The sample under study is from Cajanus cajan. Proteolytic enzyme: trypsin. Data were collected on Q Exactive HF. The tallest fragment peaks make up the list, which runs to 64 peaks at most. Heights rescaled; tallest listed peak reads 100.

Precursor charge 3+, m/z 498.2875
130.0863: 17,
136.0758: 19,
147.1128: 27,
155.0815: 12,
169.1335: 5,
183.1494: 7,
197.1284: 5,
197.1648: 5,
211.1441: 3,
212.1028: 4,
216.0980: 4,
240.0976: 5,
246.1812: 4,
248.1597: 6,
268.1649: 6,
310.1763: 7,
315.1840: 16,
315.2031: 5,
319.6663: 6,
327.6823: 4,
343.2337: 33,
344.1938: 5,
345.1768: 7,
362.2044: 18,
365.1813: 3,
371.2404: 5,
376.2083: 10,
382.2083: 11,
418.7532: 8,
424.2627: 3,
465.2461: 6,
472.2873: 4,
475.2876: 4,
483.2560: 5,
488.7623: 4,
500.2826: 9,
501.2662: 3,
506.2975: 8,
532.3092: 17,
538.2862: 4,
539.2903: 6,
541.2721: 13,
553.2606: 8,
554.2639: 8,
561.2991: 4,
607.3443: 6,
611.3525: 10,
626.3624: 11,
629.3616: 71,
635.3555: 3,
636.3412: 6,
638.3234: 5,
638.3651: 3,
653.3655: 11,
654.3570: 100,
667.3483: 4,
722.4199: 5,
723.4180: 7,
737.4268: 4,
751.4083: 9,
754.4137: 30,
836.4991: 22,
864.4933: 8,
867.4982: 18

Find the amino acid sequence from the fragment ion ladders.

Neutral precursor mass: 1491.841 Da, from m/z 498.2875 at charge 3+.

Beginning at water plus a proton (19.018), read the y ions from the C-terminus:
y1 147.1128: +128.0950 = K
y2 248.1597: +101.0469 = T
y3 362.2044: +114.0447 = N
y4 475.2876: +113.0832 = L/I
y5 532.3092: +57.0216 = G
y6 629.3616: +97.0524 = P
Remainder from the last y ion to MH+: 863.49 = an unresolved gap

b fragments, read from the N-terminus, starting with one proton (1.007):
b 371.2404: +370.2331 = an unresolved gap
b 500.2826: +129.0422 = E
b 654.3570: +154.0744 = maybe G + P; order not shown
b 751.4083: +97.0513 = P
b 864.4933: +113.0850 = L/I

Putting the steps together: <370.2331>E<154.0744>PLPGLNTK. This is not a full sequence. I and L are not distinguished.

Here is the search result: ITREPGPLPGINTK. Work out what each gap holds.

Gap 370.2331 -> ITR (370.233)
Gap 154.0744 -> PG (154.074)
Whole peptide: calculated 1491.841 Da, measured 1491.841.

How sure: 99%
Fragment ions:
ion	m/z
y1	147.1128
y2	248.1597
y3	362.2044
y4	475.2876
y5	532.3092
y6	629.3616
y6 2+	315.1840
b3	371.2404
b4	500.2826
b6	654.3570
b6 2+	327.6823
b7	751.4083
b7 2+	376.2083
b8	864.4933
y1-NH3	130.0863
y3-H2O	344.1938
y3-NH3	345.1768
y6-H2O	611.3525
b2-H2O	197.1284
b4-NH3	483.2560
b6-H2O	636.3412
a4	472.2873
a6	626.3624
a7	723.4180
a8	836.4991
internal PG	155.0815
internal PL-CO	183.1494
internal PL	211.1441
internal NT	216.0980
internal GPL	268.1649
internal PGIN	382.2083
Likely interfering peptide: KLFTYPVK, charge 2, m/z 498.30; its peaks: y2 246.1812, y3 343.2337, y4 506.2975, y5 607.3443, b5 653.3655, y6 754.4137, y7 867.4982